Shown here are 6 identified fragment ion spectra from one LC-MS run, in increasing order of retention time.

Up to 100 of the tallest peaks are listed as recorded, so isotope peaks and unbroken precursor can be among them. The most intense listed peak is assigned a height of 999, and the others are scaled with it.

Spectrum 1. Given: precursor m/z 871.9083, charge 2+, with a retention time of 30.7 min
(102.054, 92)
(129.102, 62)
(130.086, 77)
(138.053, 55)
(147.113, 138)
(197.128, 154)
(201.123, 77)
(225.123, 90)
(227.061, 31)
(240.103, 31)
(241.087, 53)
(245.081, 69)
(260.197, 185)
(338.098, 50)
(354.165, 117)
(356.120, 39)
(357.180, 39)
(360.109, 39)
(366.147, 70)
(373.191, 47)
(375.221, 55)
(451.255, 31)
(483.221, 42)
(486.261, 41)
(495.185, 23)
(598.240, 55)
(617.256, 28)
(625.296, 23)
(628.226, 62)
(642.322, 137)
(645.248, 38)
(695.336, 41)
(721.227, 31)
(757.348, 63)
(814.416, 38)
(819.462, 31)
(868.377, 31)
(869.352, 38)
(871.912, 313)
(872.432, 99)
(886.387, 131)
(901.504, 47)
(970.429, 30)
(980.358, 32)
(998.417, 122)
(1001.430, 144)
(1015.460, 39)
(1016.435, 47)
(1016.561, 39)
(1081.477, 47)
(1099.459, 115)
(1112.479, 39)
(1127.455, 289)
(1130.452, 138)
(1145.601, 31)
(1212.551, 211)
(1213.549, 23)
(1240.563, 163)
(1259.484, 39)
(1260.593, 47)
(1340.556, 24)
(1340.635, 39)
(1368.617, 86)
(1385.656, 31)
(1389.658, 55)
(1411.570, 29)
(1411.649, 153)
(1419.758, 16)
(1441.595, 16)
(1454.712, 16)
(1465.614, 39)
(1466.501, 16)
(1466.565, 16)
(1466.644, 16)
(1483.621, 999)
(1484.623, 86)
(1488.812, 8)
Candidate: (pyro)-QIEEDEDREIQDIK
Posterior probability: 99%
Modifications: cyclisation to pyroglutamate on the N-terminus | Molecular formula: C72H115N19O31 | Error: +0.8 ppm | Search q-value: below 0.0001 | Order not fixed by the main ion series: Q1-I2, E6-D7, I10-Q11
Labelled peaks: 102.054 [imm(E)] | 129.102 [y1-H2O] | 130.086 [y1-NH3] | 147.113 [y1] | 197.128 [a2] | 225.123 [b2] | 260.197 [y2] | 354.165 [b3] | 357.180 [int(IQD)] | 375.221 [y3] | 451.255 [y7²⁺] | 486.261 [y4-NH3] | 598.240 [b5] | 695.336 [y11²⁺] | 871.912 [precursor²⁺] | 901.504 [y7] | 998.417 [b8] | 1099.459 [a9] | 1127.455 [b9] | 1145.601 [y9] | 1260.593 [y10] | 1368.617 [b11] | 1389.658 [y11] | 1465.614 [b12-H2O] | 1466.565 [b12-NH3] | 1483.621 [b12] | 1484.623 [b12 M+1]

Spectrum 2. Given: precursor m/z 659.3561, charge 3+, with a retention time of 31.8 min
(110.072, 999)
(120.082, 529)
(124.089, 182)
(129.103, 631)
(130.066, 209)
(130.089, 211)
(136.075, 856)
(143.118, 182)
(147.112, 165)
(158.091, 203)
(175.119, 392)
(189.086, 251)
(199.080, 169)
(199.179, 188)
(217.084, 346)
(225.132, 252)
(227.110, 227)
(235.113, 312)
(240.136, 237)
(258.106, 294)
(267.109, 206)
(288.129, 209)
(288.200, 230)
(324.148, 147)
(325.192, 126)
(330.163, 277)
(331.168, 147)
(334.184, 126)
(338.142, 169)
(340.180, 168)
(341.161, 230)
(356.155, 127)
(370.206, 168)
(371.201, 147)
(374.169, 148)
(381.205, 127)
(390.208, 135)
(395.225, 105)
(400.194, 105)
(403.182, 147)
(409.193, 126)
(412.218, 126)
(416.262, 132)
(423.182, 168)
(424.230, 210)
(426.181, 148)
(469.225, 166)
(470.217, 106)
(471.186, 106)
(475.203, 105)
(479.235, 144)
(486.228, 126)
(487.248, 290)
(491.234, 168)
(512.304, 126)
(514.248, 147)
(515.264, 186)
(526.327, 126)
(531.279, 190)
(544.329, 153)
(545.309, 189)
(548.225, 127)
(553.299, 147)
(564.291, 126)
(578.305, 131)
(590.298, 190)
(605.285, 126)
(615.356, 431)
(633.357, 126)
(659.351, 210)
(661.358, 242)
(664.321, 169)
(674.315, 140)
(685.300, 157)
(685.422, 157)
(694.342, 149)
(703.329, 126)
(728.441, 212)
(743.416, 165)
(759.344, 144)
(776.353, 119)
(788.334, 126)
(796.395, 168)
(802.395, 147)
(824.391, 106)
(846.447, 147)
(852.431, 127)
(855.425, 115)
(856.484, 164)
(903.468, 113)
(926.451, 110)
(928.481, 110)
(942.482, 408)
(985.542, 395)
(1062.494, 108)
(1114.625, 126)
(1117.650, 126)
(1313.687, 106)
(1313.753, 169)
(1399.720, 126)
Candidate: SEIVFTGEKEQLAQAVAR
Posterior probability: 99%
Modifications: none | Molecular formula: C86H142N24O29 | Error: +4.6 ppm | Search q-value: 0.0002 | Order not fixed by the main ion series: S1-E2, V4-K9, E10-Q11, A13-Q14, A15-A17
Labelled peaks: 120.082 [imm(F)] | 158.091 [y1-NH3] | 175.119 [y1] | 189.086 [a2] | 217.084 [b2] | 330.163 [b3] | 416.262 [y4] | 487.248 [b9-H2O²⁺] | 615.356 [y6] | 659.351 [precursor³⁺] | 728.441 [y7] | 985.542 [y9]

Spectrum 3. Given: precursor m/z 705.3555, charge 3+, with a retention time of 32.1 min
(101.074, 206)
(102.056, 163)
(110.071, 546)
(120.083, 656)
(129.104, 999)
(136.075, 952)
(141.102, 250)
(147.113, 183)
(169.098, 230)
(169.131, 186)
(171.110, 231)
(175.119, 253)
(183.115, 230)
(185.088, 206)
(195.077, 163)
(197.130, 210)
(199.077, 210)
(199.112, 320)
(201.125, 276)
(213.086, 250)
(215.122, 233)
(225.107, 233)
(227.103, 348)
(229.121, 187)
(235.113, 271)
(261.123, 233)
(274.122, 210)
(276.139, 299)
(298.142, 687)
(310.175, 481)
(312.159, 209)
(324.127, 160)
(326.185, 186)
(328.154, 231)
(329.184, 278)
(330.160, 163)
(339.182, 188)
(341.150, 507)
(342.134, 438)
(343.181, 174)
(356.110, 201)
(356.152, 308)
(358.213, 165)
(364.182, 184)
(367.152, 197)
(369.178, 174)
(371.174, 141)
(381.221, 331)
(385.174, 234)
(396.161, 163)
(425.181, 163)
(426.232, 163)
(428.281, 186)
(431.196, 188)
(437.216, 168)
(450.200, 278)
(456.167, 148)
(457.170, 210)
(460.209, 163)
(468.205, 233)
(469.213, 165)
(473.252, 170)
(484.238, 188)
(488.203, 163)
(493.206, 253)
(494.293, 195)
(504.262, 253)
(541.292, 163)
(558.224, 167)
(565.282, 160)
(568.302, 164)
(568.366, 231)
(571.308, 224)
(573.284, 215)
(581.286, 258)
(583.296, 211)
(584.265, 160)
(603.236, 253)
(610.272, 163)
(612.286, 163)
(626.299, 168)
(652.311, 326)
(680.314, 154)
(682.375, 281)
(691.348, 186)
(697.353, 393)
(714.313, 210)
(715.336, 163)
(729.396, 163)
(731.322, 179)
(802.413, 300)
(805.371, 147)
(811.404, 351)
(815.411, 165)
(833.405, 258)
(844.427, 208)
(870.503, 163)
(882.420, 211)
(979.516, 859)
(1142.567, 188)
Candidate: LKDPENFQYPAESTLAYK
Posterior probability: 99%
Modifications: none | Molecular formula: C97H144N22O31 | Error: +3.7 ppm | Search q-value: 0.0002 | Order not fixed by the main ion series: L1-E5, P10-A11, S13-T14, L15-A16
Labelled peaks: 120.083 [imm(F)] | 129.104 [y1-H2O] | 136.075 [imm(Y)] | 147.113 [y1] | 310.175 [y2] | 364.182 [y3-NH3] | 494.293 [y4] | 583.296 [b5] | 652.311 [b11²⁺] | 680.314 [b6-NH3] | 682.375 [y6] | 697.353 [b6] | 811.404 [y7] | 844.427 [b7] | 979.516 [y9] | 1142.567 [y10]

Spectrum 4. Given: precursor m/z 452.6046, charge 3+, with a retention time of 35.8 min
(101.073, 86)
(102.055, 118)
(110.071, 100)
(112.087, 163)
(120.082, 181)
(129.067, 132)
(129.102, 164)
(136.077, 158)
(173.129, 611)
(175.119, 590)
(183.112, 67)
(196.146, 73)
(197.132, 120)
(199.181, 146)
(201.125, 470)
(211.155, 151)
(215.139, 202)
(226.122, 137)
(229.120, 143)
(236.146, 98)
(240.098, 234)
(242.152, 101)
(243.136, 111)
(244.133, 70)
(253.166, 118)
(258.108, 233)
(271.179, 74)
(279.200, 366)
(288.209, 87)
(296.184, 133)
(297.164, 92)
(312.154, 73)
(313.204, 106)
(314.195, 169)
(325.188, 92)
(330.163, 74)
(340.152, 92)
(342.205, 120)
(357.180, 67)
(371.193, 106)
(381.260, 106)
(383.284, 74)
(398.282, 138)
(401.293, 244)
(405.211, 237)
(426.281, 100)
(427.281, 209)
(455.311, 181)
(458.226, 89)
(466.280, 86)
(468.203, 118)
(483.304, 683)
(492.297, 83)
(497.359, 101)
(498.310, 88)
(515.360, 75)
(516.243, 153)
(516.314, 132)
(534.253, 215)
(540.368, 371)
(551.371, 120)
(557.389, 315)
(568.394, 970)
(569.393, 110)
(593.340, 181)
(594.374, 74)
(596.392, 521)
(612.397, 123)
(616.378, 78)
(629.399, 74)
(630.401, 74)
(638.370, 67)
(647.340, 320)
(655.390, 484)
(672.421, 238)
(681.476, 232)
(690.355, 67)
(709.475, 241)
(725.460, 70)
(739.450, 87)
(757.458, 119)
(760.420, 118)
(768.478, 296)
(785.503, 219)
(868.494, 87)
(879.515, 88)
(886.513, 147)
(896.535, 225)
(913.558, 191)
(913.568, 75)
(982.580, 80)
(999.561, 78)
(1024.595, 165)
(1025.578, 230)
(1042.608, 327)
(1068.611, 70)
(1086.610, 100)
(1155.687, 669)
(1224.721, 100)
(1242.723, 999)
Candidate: RVGLGILIESGNK
Posterior probability: 99%
Modifications: none | Molecular formula: C59H106N18O18 | Error: -0.9 ppm | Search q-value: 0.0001 | Order not fixed by the main ion series: R1-G3, S10-K13
Labelled peaks: 102.055 [imm(E)] | 112.087 [imm(R-NH3)] | 129.102 [y1-H2O] | 242.152 [b5²⁺] | 244.133 [y2-NH3] | 313.204 [b3] | 405.211 [y4] | 426.281 [b4] | 455.311 [a5] | 466.280 [b5-NH3] | 483.304 [b5] | 516.243 [y5-H2O] | 534.253 [y5] | 568.394 [a6] | 569.393 [a6 M+1] | 596.392 [b6] | 647.340 [y6] | 681.476 [a7] | 709.475 [b7] | 760.420 [y7]

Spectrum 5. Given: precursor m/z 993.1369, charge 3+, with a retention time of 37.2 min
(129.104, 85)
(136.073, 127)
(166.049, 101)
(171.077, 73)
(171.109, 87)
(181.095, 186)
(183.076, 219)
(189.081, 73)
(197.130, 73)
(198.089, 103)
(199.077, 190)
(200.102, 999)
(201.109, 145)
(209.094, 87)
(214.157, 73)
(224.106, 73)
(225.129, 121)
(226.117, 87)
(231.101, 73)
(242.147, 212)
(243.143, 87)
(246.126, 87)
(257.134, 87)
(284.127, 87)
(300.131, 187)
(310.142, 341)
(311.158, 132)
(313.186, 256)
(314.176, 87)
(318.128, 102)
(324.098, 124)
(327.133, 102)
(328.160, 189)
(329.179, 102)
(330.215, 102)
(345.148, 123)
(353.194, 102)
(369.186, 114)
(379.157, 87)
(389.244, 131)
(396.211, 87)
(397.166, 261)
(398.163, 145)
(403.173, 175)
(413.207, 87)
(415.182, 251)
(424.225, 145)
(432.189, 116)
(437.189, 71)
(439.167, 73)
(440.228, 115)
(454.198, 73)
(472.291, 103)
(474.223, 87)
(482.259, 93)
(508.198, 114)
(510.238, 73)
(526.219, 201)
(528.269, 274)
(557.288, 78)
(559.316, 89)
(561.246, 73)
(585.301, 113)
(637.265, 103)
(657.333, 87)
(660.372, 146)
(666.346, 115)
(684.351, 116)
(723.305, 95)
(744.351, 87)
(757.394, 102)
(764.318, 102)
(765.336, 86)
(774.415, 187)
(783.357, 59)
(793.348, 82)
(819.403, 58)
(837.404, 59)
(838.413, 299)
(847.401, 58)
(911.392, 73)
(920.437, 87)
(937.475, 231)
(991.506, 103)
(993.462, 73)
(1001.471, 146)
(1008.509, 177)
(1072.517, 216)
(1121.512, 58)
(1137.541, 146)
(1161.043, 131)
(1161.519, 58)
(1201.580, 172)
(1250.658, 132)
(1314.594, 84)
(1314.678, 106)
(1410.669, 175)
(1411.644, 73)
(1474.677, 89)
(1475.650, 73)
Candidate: AQIQSEPTESLGVYC(cam)LEAYNTSM(ox)NKK
Posterior probability: 90%
Modifications: carbamidomethylation on C15 and oxidation on M23 | Molecular formula: C126H201N33O46S2 | Error: +1.5 ppm | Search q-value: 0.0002 | Order not fixed by the main ion series: A1-Q2, Q4-S5, P7-Y14, C15-E17, N20-M23, N24-K26
Labelled peaks: 129.104 [y1-H2O] | 136.073 [imm(Y)] | 183.076 [b2-NH3] | 200.102 [b2] | 313.186 [b3] | 318.128 [int(TES)] | 329.179 [int(IQS)] | 389.244 [y3] | 415.182 [int(SEPT)] | 424.225 [b4-NH3] | 472.291 [y4-CH4SO] | 528.269 [b5] | 559.316 [y5-CH4SO] | 657.333 [b6] | 660.372 [y6-CH4SO] | 774.415 [y7-CH4SO] | 837.404 [b8-H2O] | 838.413 [y7] | 937.475 [y8-CH4SO] | 1001.471 [y8] | 1008.509 [y9-CH4SO] | 1072.517 [y9] | 1161.043 [y20²⁺] | 1410.669 [y12-CH4SO] | 1474.677 [y12]

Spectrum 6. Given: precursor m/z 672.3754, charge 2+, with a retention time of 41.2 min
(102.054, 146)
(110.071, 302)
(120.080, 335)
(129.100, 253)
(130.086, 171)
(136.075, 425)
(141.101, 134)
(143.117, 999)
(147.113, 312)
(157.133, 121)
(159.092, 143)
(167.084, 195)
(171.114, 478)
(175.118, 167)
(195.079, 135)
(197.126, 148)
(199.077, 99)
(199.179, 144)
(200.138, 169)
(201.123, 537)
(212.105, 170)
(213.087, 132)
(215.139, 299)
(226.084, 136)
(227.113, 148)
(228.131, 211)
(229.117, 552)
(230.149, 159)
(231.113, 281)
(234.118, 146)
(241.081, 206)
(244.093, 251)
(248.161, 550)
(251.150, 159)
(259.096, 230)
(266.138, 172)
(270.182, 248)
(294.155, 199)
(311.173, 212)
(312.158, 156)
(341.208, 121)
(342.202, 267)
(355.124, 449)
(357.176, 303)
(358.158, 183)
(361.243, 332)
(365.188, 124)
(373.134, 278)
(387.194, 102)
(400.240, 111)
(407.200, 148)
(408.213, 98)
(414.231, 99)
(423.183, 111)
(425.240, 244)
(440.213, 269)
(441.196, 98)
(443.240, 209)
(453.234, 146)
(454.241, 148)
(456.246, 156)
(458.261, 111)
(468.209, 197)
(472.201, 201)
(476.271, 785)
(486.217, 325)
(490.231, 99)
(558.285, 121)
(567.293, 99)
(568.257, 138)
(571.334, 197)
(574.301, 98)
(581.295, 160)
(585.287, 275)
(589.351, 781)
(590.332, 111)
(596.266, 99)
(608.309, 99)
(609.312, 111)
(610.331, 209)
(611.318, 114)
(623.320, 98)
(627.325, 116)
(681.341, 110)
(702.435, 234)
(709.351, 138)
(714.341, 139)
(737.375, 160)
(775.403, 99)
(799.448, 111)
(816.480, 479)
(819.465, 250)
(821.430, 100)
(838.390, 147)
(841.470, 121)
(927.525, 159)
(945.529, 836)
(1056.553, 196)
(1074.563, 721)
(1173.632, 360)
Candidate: GIVEENILDLTK
Posterior probability: 99%
Modifications: none | Molecular formula: C59H102N14O21 | Error: +1.4 ppm | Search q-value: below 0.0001 | Order not fixed by the main ion series: G1-I2
Labelled peaks: 102.054 [imm(E)] | 130.086 [y1-NH3] | 143.117 [a2] | 147.113 [y1] | 171.114 [b2] | 230.149 [y2-H2O] | 248.161 [y2] | 270.182 [b3] | 342.202 [int(IVE)] | 355.124 [int(EEN-H2O)] | 357.176 [int(ENI)] | 358.158 [int(VEE)] | 361.243 [y3] | 373.134 [int(EEN)] | 456.246 [int(NILD)] | 458.261 [y4-H2O] | 472.201 [int(VEEN)] | 476.271 [y4] | 486.217 [int(EENI)] | 571.334 [y5-H2O] | 589.351 [y5] | 702.435 [y6] | 737.375 [b7-H2O] | 799.448 [y7-NH3] | 816.480 [y7] | 927.525 [y8-H2O] | 945.529 [y8] | 1056.553 [y9-H2O] | 1074.563 [y9] | 1173.632 [y10]

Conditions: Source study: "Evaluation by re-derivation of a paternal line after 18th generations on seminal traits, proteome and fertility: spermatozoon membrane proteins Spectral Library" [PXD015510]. The sample under study is from Oryctolagus cuniculus cuniculus. Experimental condition: strain: paternal line R; material: spermatozoa. Enzyme: trypsin. MS/MS acquired on TripleTOF 5600.